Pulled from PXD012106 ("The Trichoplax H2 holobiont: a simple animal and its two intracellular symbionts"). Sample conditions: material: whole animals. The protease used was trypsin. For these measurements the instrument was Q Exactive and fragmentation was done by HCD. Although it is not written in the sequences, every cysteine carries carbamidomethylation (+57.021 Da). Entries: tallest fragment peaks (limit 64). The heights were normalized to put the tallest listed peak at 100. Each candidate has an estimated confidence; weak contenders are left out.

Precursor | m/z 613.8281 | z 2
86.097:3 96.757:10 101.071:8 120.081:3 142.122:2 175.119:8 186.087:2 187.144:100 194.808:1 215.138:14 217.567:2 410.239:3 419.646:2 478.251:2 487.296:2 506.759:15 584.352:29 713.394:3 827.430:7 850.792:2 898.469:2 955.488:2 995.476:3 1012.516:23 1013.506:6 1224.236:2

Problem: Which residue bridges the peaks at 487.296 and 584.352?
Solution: It works out to 97.056, which fits proline (P) (residue mass 97.053).

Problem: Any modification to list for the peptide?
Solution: Nope.

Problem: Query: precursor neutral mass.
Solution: A neutral mass of 1225.642 Da follows from (m/z − 1.00728) × 2.

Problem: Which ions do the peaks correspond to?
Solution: y1 = 175.119 | y4 = 487.296 | y5 = 584.352 | y6 = 713.394 | y7 = 827.430 | y8 = 898.469 | y9 = 955.488 | y9++ = 478.251 | y10 = 1012.516 | y10++ = 506.759 | b2 = 215.138 | y10-NH3 = 995.476 | a2 = 187.144 | internal AN = 186.087 | internal PPSK = 410.239 | L/I immonium = 86.097

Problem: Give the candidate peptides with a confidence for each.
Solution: TIGGANEPPSKR (99%)

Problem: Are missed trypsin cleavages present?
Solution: 1 found, after K11.

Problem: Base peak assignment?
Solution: At m/z 187.144 the ion is a2, which denotes the first 2 residues (TI), charge 1+, minus CO.

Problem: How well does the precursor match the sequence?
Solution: m/z calculated: 613.8280. Resulting error: +0.1 ppm.